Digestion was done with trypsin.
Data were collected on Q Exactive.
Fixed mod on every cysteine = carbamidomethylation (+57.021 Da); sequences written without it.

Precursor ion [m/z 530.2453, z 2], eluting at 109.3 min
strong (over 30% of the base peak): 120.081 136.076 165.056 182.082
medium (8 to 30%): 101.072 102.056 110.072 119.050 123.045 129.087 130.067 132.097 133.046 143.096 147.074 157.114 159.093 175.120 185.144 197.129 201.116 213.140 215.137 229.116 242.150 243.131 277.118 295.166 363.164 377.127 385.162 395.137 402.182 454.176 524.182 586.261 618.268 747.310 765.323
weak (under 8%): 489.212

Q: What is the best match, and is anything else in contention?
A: QLCSFEIY, 99%

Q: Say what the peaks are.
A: 182.082 y1 +Y, 295.166 y2 +I, 242.150 b2 +QL, 402.182 b3 +C, 489.212 b4 +S, 765.323 b6 +FE, 618.268 b5-H2O, 747.310 b6-H2O, 101.072 a1, 277.118 FE internal, 377.127 CSF-H2O internal, 395.137 CSF internal, 524.182 CSFE internal, 102.056 Imm-E, 120.081 Imm-F, 136.076 Imm-Y